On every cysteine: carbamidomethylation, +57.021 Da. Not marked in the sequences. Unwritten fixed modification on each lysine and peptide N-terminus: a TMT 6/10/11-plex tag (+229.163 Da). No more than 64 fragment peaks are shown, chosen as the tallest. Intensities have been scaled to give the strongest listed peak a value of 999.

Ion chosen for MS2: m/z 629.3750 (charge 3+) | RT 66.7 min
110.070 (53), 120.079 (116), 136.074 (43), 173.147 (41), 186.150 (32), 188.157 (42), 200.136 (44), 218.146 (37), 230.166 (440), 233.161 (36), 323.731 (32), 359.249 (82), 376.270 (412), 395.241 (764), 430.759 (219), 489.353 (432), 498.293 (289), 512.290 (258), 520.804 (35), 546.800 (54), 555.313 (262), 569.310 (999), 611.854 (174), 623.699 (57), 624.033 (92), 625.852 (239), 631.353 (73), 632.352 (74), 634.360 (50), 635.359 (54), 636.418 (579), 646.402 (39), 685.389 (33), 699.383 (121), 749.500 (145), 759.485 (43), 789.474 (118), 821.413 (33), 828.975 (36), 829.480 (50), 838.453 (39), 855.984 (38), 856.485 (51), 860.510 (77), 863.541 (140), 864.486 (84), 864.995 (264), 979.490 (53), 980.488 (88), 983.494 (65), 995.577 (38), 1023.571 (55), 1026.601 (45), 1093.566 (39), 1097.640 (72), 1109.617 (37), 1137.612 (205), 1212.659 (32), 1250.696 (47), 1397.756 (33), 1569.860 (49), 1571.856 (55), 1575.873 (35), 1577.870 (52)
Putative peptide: SKDAYNIFLK - 99%
Mods: only the fixed ones
Formula: C80[13C]12H147N16[15N]3O22
Calculated monoisotopic mass: 1885.1282 Da
Precursor mass error: -13.2 ppm
Matched intensity: 69%
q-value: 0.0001
Source protein: Leucine-rich PPR motif-containing protein, mitochondrial (Lrpprc, Q6PB66)
Protein positions: 1047-1056
Organism: Mus musculus
Measured neutral mass: 1885.103 Da
Residues whose order the peaks leave open: S1-K2
Annotation: 120.079 imm F, 136.074 imm Y, 230.166 tag ion, 376.270 y1, 395.241 b3(2+), 430.759 b4(2+), 489.353 y2, 512.290 b5(2+), 569.310 b6(2+), 623.699 parent-NH3(3+), 624.033 parent-NH3(3+) 13C, 625.852 b7(2+), 636.418 y3, 699.383 b8(2+), 749.500 y4, 789.474 b3, 860.510 b4, 863.541 y5, 995.577 a5, 1023.571 b5, 1026.601 y6, 1097.640 y7, 1109.617 a6, 1137.612 b6, 1212.659 y8, 1250.696 b7, 1397.756 b8

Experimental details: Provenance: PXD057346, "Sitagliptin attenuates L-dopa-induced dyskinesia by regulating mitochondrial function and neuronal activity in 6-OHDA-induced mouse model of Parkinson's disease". Source organism: Mus musculus. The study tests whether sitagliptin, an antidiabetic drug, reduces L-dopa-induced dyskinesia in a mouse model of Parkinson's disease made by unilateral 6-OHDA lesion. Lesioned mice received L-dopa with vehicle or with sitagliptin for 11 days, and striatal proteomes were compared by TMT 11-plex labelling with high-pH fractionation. Striatal proteins digested on S-Trap with trypsin/LysC, TMT 11-plex labelled, pooled, high-pH reversed-phase fractionated into 24 fractions; nanoLC on C18 with Orbitrap Exploris 240 plus FAIMS Pro (CV -45/-60), HCD MS/MS. The sample: run type: fraction series; material: striatum; mixed conditions: vehicle + L-dopa and sitagliptin + L-dopa; fraction: fraction 01. Proteins were proteolysed with trypsin. How were the spectra acquired? On Orbitrap Exploris 240, using HCD.